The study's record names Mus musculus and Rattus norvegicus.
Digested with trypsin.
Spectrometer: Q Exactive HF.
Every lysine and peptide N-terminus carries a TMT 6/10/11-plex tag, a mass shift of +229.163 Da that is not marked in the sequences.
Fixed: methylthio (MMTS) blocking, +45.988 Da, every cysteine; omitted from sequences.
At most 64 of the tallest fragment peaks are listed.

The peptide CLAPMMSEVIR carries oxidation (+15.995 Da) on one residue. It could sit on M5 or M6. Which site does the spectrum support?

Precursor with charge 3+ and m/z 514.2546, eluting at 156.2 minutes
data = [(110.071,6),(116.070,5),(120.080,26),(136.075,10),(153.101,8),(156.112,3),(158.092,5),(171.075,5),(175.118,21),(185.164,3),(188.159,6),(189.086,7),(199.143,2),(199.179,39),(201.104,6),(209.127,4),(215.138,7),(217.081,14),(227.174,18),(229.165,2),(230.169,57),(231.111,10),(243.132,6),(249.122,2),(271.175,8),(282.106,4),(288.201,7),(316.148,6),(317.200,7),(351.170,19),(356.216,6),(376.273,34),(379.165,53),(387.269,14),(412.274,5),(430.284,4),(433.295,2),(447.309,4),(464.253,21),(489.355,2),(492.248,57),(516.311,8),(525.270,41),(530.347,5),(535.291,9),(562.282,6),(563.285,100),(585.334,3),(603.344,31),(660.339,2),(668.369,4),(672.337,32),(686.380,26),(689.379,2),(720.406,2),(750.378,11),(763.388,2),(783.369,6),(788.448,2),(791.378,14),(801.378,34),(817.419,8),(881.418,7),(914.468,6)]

Result: site M6, CLAPMM(+15.99)SEVIR. Ion(s) y6+ at 750.378 and b5+ at 791.378: match for M6, no match for M5.

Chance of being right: 99%
Annotation:
| m/z | ion |
|---|---|
| 563.285 | b3+ |
| 230.169 | tag ion |
| 492.248 | b2+ |
| 379.165 | b1+ |
| 603.344 | y5+ |
| 686.380 | y6-CH4SO+ |
| 464.253 | a2+ |
| 175.118 | y1+ |
| 351.170 | a1+ |
| 791.378 | b5+ |
| 217.081 | internal-SE |
| 387.269 | y3+ |
| 750.378 | y6+ |
| 535.291 | a3+ |
| 817.419 | y7-CH4SO+ |
| 516.311 | y4+ |
| 271.175 | y2-NH3+ |
| 288.201 | y2+ |
| 189.086 | internal-SE-CO |
| 881.418 | y7+ |
| 316.148 | internal-SEV |
| 914.468 | y8-CH4SO+ |
| 158.092 | y1-NH3+ |
| 585.334 | y5-H2O+ |
| 660.339 | b4+ |
| 763.388 | a5+ |